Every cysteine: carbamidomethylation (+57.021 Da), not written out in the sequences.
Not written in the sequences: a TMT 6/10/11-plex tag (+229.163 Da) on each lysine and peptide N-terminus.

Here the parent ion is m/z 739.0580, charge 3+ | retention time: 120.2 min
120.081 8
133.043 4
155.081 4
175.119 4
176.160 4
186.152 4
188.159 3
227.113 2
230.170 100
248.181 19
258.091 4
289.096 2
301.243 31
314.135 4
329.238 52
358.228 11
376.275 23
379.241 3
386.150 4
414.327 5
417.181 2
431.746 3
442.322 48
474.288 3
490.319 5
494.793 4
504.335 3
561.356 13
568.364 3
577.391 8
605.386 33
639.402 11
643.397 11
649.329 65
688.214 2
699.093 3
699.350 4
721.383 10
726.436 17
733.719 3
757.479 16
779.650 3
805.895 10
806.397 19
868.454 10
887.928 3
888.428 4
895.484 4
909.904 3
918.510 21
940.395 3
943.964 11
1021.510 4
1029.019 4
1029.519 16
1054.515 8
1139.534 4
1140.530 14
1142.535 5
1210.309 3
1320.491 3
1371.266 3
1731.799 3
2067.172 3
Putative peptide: VIYPTDSRGEFCGQK
Posterior probability: 99%
Competing matches: none
Mods: only the fixed ones | Calculated monoisotopic mass: 2214.1509 Da | Matched intensity: 65% | Backbone bonds with an ion: 10 of 14 | Protein: Choline transporter-like protein 2 (SLC44A2, Q8IWA5) | Protein's organism: Homo sapiens | Precursor neutral mass: 2214.152 Da | Residues whose order the peaks leave open: P4-D6, S7-R8, G9-E10
Assigned peaks: immonium F 120.081, immonium C(cam) 133.043, whole tag 230.170, a1 301.243, internal PTD 314.135, b1 329.238, y1 376.275, a2 414.327, b2 442.322, y2 504.335, y3 561.356, a3 577.391, b3 605.386, y9 2+ 649.329, y4 721.383, y12 2+ 805.895, y5 868.454, b6 918.510, y14 2+ 943.964, y7 1054.515

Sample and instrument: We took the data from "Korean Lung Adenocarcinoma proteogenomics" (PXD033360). Species: Homo sapiens. Sample conditions: material: lung tissue; clinical group: never-smoker lung adenocarcinoma without EGFR or ALK alteration; extract: tryptic peptides, high-pH reversed-phase fraction, global proteome; fraction: 4. Digestion of the proteins employed trypsin. Which instrument and fragmentation? Q Exactive and HCD.